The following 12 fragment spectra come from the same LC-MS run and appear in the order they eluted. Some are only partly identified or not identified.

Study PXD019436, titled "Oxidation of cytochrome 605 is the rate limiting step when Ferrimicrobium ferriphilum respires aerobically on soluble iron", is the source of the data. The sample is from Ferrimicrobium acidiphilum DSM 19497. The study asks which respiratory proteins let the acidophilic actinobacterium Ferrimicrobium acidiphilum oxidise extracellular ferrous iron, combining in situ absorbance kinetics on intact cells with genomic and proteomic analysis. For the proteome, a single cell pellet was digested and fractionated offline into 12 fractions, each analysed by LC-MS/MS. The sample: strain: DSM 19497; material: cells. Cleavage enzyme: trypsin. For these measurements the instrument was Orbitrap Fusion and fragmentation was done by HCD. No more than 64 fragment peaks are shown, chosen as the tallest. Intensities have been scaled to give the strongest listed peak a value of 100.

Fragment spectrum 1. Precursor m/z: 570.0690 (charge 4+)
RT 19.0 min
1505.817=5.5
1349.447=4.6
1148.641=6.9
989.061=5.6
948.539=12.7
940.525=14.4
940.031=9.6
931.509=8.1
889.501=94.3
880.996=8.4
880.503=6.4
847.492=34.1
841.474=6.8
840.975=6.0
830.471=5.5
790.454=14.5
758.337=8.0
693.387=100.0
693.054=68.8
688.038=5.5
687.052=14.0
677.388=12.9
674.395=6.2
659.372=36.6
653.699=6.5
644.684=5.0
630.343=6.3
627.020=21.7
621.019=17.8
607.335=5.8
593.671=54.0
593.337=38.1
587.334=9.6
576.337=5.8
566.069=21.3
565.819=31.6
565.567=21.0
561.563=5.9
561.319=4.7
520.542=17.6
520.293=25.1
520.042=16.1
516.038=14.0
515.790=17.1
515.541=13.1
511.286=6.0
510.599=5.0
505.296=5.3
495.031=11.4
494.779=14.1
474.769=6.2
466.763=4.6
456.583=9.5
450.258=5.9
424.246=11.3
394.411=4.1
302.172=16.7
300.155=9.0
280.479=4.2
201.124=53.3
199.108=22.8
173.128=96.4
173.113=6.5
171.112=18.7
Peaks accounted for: 450.258 (y4), 847.492 (y8), 424.246 (y8^2), 948.539 (y9 +T), 474.769 (y9^2), 790.454 (y15^2), 840.975 (y16^2 +T), 889.501 (y17^2 +P), 593.337 (y17^3), 940.031 (y18^2 +T), 627.020 (y18^3), 659.372 (y19^3 +P), 494.779 (y19^4), 693.054 (y20^3 +T), 520.042 (y20^4), 201.124 (b2 +TV), 302.172 (b3 +T), 561.319 (y5-NH3), 830.471 (y8-NH3), 931.509 (y9-NH3), 515.790 (y10-NH3^2), 880.503 (y17-H2O^2), 880.996 (y17-NH3^2), 173.128 (a2), 565.567 (parent-H2O^4), 565.819 (parent-NH3^4), 171.112 (internal TP-CO), 199.108 (internal TP), 300.155 (internal TPT), 630.343 (internal PTTTTK), 495.031 (y19^4 isotope), 520.293 (y20^4 isotope), 520.542 (y20^4 2nd isotope), 566.069 (parent-NH3^4 isotope), 593.671 (y17^3 isotope), 693.387 (y20^3 isotope), 841.474 (y16^2 isotope), 940.525 (y18^2 isotope)
Best match: TVTPTPTTTTKTVTPTAKTTTK - 90%
Calculated monoisotopic mass: 2276.2475 Da; Source protein: DUF7507 domain-containing protein (FEAC_09300, A0A0D8FVB6); Position in protein: 483-504; Neutral mass: 2276.247 Da; Order taken from the database: T1-V2, T8-V13, P15-K18, T19-K22

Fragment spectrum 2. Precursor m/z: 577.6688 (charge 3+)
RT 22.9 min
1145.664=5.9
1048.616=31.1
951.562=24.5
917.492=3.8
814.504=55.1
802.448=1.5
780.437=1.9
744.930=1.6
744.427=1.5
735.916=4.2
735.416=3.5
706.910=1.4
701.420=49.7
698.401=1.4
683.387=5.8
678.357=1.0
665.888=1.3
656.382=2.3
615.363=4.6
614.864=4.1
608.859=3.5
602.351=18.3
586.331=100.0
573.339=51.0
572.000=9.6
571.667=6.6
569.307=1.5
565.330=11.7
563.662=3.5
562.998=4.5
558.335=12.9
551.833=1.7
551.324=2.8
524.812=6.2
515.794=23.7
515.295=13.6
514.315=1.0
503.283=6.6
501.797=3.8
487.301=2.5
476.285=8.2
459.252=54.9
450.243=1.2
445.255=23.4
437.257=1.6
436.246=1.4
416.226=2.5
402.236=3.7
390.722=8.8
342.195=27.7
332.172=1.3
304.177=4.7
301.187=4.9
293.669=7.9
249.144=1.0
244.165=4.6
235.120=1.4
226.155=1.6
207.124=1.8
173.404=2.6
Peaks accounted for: 244.165 (y2 +PK), 301.187 (y3 +G), 402.236 (y4 +T), 503.283 (y5 +T), 602.351 (y6 +V), 701.420 (y7 +V), 814.504 (y8 +L), 951.562 (y9 +H), 476.285 (y9^2), 1048.616 (y10 +P), 524.812 (y10^2), 1145.664 (y11 +P), 573.339 (y11^2), 608.859 (y12^2 +A), 416.226 (b4), 515.295 (b5 +V), 586.331 (b6 +A), 293.669 (b6^2), 683.387 (b7 +P), 342.195 (b7^2), 780.437 (b8 +P), 390.722 (b8^2), 917.492 (b9 +H), 459.252 (b9^2), 515.794 (b10^2 +L), 565.330 (b11^2 +V), 614.864 (b12^2 +V), 744.427 (b15^2 +TTG), 226.155 (y2-H2O), 249.144 (b5-H2O^2), 569.307 (b6-NH3), 450.243 (b9-H2O^2), 656.382 (b13-H2O^2), 706.910 (b14-H2O^2), 735.416 (b15-H2O^2), 487.301 (a5), 558.335 (a6), 571.667 (parent-H2O^3), 572.000 (parent-NH3^3), 207.124 (internal PH-CO), 235.120 (internal PH), 332.172 (internal PPH), 445.255 (internal PPHL), 615.363 (b12^2 isotope), 735.916 (b15-H2O^2 isotope), 744.930 (b15^2 isotope)
Best match: RGTTVAPPHLVVTTGPK - 99%
Calculated monoisotopic mass: 1729.9839 Da; Source protein: Uncharacterized protein (FEAC_22360, A0A0D8FUV7); Position in protein: 71-87; Neutral mass: 1729.985 Da; Order taken from the database: R1-T4, P16-K17

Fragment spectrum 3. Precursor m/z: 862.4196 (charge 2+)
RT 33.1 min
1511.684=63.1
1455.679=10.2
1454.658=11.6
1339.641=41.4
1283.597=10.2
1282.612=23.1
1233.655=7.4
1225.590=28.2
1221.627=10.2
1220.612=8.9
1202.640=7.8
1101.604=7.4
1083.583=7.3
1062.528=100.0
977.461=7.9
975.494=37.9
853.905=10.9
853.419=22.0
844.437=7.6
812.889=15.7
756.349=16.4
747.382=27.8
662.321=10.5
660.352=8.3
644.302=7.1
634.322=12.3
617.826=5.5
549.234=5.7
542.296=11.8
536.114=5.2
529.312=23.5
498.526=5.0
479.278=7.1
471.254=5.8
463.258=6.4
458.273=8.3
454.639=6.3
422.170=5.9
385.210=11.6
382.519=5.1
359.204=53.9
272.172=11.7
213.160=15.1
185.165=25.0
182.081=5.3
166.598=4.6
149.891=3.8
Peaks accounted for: 272.172 (y2 +PR), 359.204 (y3 +S), 458.273 (y4 +V), 529.312 (y5 +A), 660.352 (y6 +M), 747.382 (y7 +S), 975.494 (y9 +ID), 1062.528 (y10 +S), 1225.590 (y11 +Y), 1282.612 (y12 +G), 1339.641 (y13 +G), 1454.658 (y14 +D), 1511.684 (y15 +G), 756.349 (y15^2), 812.889 (y16^2 +L), 213.160 (b2 +VL), 385.210 (b4 +GD), 662.321 (b7 +GGY), 977.461 (b10 +SID), 644.302 (b7-H2O), 185.165 (a2), 634.322 (a7), 853.419 (parent-H2O^2), 853.905 (parent-NH3^2)
Best match: VLGDGGYSIDSMAVSPR - 99%
Calculated monoisotopic mass: 1722.8247 Da; Source protein: D-3-phosphoglycerate dehydrogenase (serA, A0A0D8FW32); Position in protein: 468-484; Neutral mass: 1722.825 Da; Order taken from the database: I9-D10, P16-R17

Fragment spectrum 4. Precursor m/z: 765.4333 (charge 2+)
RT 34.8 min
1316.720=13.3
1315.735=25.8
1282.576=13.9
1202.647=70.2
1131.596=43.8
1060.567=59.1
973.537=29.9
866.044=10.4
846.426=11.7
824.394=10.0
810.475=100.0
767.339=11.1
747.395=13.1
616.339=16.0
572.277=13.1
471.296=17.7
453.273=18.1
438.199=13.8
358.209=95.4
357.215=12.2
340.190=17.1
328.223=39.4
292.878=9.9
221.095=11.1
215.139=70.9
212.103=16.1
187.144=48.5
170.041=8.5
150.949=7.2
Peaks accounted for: 358.209 (y3 +PNK), 471.296 (y4 +I), 810.475 (y7 +PIE), 973.537 (y8 +Y), 1060.567 (y9 +S), 1131.596 (y10 +A), 1202.647 (y11 +A), 1315.735 (y12 +I), 215.139 (b2 +TL), 328.223 (b3 +I), 187.144 (a2), 212.103 (internal PN), 340.190 (internal PIE), 453.273 (internal PIEI)
Best match: TLIAASYPIEIPNK - 99%
Calculated monoisotopic mass: 1528.8501 Da; Source protein: Uncharacterized protein (FEAC_24340, A0A0D8FRA0); Position in protein: 413-426; Neutral mass: 1528.852 Da; Order taken from the database: T1-L2, P8-E10, P12-K14

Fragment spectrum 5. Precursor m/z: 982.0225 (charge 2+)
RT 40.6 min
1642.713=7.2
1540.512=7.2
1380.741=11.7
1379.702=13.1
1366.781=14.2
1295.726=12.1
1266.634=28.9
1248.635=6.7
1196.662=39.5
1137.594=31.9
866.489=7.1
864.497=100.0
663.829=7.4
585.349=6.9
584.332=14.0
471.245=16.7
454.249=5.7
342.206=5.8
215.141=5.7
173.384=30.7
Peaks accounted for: 864.497 (y8), 1137.594 (y11 +GSE), 1266.634 (y12 +E), 471.245 (b4), 584.332 (b5 +L), 1248.635 (y12-H2O), 215.141 (a2)
Best match: ELIDLIEGSEPPPPLSTR - 90%
Calculated monoisotopic mass: 1962.0310 Da; Source protein: Uridine kinase (udk, A0A0D8FWK5); Position in protein: 6-23; Neutral mass: 1962.030 Da; Order taken from the database: E1-D4, G8-E10, P11-R18

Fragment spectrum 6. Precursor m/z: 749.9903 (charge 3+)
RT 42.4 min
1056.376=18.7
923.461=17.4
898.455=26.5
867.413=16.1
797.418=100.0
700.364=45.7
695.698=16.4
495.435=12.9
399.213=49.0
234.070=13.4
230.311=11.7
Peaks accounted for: 700.364 (y6), 797.418 (y7 +P), 399.213 (y7^2), 1056.376 (b8)
Best match: EFDQM(ox)EMEFFTPPELADR - 35%; or EFDQMEM(ox)EFFTPPELADR - 25%; or anything else - 40%
The peaks do not settle the modification site.
Neutral mass: 2246.949 Da

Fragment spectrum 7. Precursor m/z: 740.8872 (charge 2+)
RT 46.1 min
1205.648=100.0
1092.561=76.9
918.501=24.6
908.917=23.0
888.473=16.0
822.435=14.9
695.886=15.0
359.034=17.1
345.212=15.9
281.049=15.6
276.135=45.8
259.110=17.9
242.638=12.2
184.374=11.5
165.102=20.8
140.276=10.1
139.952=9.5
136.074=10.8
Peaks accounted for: 345.212 (y3 +PTK), 888.473 (y8), 1092.561 (y10 +GF), 1205.648 (y11 +L), 276.135 (b2 +FQ), 259.110 (b2-NH3)
Best match: FQLGFDILSDPTK - 90%
Calculated monoisotopic mass: 1479.7609 Da; Source protein: thioredoxin-dependent peroxiredoxin (bcp2, A0A0D8FSH8); Position in protein: 88-100; Neutral mass: 1479.760 Da; Order taken from the database: F1-Q2, G4-F5, D6-D10, P11-K13

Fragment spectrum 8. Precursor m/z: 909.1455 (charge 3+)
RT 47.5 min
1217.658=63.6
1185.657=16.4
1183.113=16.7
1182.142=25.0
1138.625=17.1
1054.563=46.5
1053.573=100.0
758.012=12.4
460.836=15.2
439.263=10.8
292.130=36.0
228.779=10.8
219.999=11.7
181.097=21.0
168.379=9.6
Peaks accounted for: 1053.573 (y19^2), 1138.625 (y21^2 +GL), 1182.142 (y22^2 +S), 1217.658 (y23^2 +A), 292.130 (b2 +YQ), 1185.657 (y23-CH4SO^2)
Best match: YQASGLPLLDLIQEGNM(ox)GLIHAVEK - 60%; or anything else - 40%
Neutral mass: 2724.415 Da

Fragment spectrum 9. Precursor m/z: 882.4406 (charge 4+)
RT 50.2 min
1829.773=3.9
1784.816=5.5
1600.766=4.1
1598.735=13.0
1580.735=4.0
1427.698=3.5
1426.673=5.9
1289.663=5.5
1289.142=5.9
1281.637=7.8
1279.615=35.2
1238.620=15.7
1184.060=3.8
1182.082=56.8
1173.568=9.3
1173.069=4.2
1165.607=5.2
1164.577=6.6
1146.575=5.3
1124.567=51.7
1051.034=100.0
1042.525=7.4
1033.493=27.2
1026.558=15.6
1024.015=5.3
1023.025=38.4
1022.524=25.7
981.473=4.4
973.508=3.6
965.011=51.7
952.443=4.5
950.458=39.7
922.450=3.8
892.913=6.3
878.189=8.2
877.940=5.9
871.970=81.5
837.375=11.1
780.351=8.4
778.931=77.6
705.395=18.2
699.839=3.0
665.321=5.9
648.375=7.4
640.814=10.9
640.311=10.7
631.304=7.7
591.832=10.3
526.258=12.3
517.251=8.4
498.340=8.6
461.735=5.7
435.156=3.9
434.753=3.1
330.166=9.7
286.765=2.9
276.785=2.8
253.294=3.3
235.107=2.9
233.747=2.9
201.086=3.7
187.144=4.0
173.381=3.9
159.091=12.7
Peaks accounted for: 498.340 (y4), 1026.558 (y9), 591.832 (y10^2 +R), 648.375 (y11^2 +L), 705.395 (y12^2 +N), 778.931 (y13^2 +F), 871.970 (y14^2 +W), 965.011 (y15^2 +W), 1022.524 (y16^2 +D), 1051.034 (y17^2 +G), 1124.567 (y18^2 +F), 1182.082 (y19^2 +D), 1238.620 (y20^2 +L), 1289.142 (y21^2 +T), 201.086 (b2 +AE), 665.321 (b6), 780.351 (b7 +D), 837.375 (b8 +G), 950.458 (b9 +L), 526.258 (b10^2 +T), 1279.615 (b12 +LD), 640.311 (b12^2), 1426.673 (b13 +F), 1598.735 (b15 +GD), 1784.816 (b16 +W), 892.913 (b16^2), 1042.525 (y17-NH3^2), 1173.568 (y19-NH3^2), 1033.493 (b10-H2O), 517.251 (b10-H2O^2), 1146.575 (b11-H2O), 631.304 (b12-H2O^2), 1580.735 (b15-H2O), 877.940 (parent-H2O^4), 878.189 (parent-NH3^4), 330.166 (internal TLD), 159.091 (immonium W), 640.814 (b12^2 isotope), 1023.025 (y16^2 isotope)
Best match: AEVDHLDGLTLDFGDWWFNLRPSNTEPLLR - 99%
Calculated monoisotopic mass: 3525.7317 Da; Source protein: Phosphomannomutase/phosphoglucomutase (algC, A0A0D8FVV0); Position in protein: 393-422; Neutral mass: 3525.733 Da; Order taken from the database: A1-E2, V3-L6, P22-E26, P27-R30

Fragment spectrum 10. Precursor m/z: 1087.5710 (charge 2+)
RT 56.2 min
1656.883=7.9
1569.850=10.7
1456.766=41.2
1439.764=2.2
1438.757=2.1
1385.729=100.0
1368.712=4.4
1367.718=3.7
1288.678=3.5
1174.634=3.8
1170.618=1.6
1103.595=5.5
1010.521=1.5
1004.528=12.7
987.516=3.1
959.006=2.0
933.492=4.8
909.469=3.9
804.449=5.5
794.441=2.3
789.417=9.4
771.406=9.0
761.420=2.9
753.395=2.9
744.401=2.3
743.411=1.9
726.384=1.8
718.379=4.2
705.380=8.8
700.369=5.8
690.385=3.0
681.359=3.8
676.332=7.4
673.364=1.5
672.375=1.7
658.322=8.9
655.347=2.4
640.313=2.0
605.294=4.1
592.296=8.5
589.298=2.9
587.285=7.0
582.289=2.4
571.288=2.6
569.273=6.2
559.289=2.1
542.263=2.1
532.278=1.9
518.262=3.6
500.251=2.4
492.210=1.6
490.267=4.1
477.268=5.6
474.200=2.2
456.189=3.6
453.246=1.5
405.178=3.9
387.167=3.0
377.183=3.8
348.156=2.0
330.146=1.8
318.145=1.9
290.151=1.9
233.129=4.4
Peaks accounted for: 477.268 (y4), 592.296 (y5 +D), 705.380 (y6 +I), 804.449 (y7 +V), 933.492 (y8 +E), 1004.528 (y9 +A), 1103.595 (y10 +V), 1174.634 (y11 +A), 1288.678 (y12 +N), 1385.729 (y13 +P), 1456.766 (y14 +A), 1569.850 (y15 +L), 1656.883 (y16 +S), 959.006 (y18^2 +PY), 987.516 (y19^2 +G), 518.262 (b5), 605.294 (b6 +S), 718.379 (b7 +L), 789.417 (b8 +A), 1170.618 (b12), 1367.718 (y13-H2O), 1368.712 (y13-NH3), 1438.757 (y14-H2O), 500.251 (b5-H2O), 587.285 (b6-H2O), 700.369 (b7-H2O), 771.406 (b8-H2O), 490.267 (a5), 690.385 (a7), 761.420 (a8), 318.145 (internal GPY), 330.146 (internal PYS-H2O), 348.156 (internal PYS), 405.178 (internal SGPY), 453.246 (internal PNAVA), 532.278 (internal PYSLA), 582.289 (internal PNAVAE), 1439.764 (y14-H2O isotope)
Best match: LSGPYSLAPNAVAEVIDTQTK - 99%
Calculated monoisotopic mass: 2173.1267 Da; Source protein: Uncharacterized protein (FEAC_09450, A0A0D8FVC6); Position in protein: 115-135; Neutral mass: 2173.127 Da; Order taken from the database: L1-S2, P4-Y5, T18-K21

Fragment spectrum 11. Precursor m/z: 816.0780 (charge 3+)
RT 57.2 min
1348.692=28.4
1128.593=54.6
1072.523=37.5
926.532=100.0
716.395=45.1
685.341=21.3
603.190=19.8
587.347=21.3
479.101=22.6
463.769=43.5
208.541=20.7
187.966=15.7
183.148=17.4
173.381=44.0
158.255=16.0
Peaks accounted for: 587.347 (y5), 716.395 (y6 +E), 926.532 (y8 +PI), 463.769 (y8^2), 1128.593 (y10 +SD)
Best match: FDSLIFDFLGYSDPIEIEAVR - 90%
Calculated monoisotopic mass: 2445.2104 Da; Source protein: DNA integrity scanning protein DisA (disA, A0A0D8FUP1); Position in protein: 232-252; Neutral mass: 2445.212 Da; Order taken from the database: F1-Y11, S12-D13, P14-I15, I17-R21

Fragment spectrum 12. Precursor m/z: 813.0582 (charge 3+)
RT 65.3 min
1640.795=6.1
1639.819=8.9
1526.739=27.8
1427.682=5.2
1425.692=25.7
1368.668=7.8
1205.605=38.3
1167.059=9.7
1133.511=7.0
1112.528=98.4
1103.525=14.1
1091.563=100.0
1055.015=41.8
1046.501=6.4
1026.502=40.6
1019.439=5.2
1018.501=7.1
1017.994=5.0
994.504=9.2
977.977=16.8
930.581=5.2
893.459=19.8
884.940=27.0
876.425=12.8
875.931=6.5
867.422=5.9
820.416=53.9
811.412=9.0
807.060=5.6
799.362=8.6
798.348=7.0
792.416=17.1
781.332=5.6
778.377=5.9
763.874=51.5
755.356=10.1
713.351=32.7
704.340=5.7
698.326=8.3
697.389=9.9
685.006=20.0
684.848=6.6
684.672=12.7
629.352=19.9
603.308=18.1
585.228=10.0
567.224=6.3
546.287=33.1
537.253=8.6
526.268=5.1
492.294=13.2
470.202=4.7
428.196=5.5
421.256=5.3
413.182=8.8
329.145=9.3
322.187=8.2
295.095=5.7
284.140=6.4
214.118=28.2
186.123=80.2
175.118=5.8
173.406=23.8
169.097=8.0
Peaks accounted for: 175.118 (y1 +R), 322.187 (y2 +F), 421.256 (y3 +V), 492.294 (y4 +A), 629.352 (y5 +H), 792.416 (y6 +Y), 893.459 (y7 +T), 994.504 (y8 +T), 1091.563 (y9 +P), 546.287 (y9^2), 1205.605 (y10 +N), 603.308 (y10^2), 1368.668 (y11 +Y), 1425.692 (y12 +G), 713.351 (y12^2), 1526.739 (y13 +T), 763.874 (y13^2), 1639.819 (y14 +L), 820.416 (y14^2), 884.940 (y15^2 +E), 977.977 (y16^2 +W), 1026.502 (y17^2 +P), 1055.015 (y18^2 +G), 1112.528 (y19^2 +D), 214.118 (b2 +NV), 329.145 (b3 +D), 798.348 (b7), 704.340 (y12-H2O^2), 755.356 (y13-NH3^2), 811.412 (y14-H2O^2), 875.931 (y15-H2O^2), 1017.994 (y17-NH3^2), 1046.501 (y18-NH3^2), 1103.525 (y19-H2O^2), 186.123 (a2), 807.060 (parent-H2O^3), 284.140 (internal PW), 413.182 (internal PWE), 470.202 (internal GPWE), 526.268 (internal PWEL), 876.425 (y15-H2O^2 isotope), 1018.501 (y17-NH3^2 isotope)
Best match: NVDGPWELTGYNPTTYHAVFR - 99%
Calculated monoisotopic mass: 2436.1499 Da; Source protein: Bacterial extracellular solute-binding protein (FEAC_15970, A0A0D8FTR0); Position in protein: 276-296; Neutral mass: 2436.153 Da; Order taken from the database: N1-V2